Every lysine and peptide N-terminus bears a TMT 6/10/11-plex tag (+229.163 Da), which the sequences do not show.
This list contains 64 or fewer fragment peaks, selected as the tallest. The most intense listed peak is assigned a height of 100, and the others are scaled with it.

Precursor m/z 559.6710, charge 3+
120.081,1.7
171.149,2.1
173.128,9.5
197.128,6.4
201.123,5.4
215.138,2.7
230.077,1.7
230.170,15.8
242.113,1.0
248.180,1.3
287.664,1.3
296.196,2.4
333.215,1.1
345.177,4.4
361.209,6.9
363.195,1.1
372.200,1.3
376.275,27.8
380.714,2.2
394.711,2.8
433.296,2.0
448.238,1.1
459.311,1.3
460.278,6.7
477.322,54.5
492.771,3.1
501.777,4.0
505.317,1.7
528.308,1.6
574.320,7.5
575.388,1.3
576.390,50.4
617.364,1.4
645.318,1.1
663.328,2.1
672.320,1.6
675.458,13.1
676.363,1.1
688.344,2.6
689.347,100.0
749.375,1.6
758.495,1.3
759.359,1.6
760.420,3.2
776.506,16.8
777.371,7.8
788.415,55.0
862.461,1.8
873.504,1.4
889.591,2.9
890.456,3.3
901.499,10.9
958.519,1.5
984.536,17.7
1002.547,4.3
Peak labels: [(376.275, "y1"), (477.322, "y2"), (576.390, "y3"), (675.458, "y4"), (776.506, "y5"), (889.591, "y6"), (361.209, "b1"), (460.278, "b2"), (574.320, "b3"), (689.347, "b4"), (788.415, "b5"), (901.499, "b6"), (1002.547, "b7"), (459.311, "y2-18"), (758.495, "y5-18"), (672.320, "b4-17"), (984.536, "b7-18"), (333.215, "a1"), (760.420, "a5"), (873.504, "a6"), (173.128, "int. TV-28"), (197.128, "int. IT-18"), (201.123, "int. TV"), (215.138, "int. IT"), (230.077, "int. ND"), (230.170, "cleaved tag")]
Best match: MVNDVITVVTK
How sure: very high, 99%
Mods: only the fixed ones; Calculated mass: 1675.9948 Da; Error: -2.2 ppm; Intensity explained: 87%; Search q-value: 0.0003; Organism: Drosophila melanogaster

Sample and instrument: Sampled organism(s): Drosophila melanogaster. Conditions of this sample: run type: fraction series; strain: w1118; material: thorax (skeletal muscle), male; mixed conditions: age 1 week and 8 weeks; fraction: 3. Enzymatic digestion was performed using trypsin. Spectra were acquired by HCD fragmentation; the instrument was Orbitrap Fusion.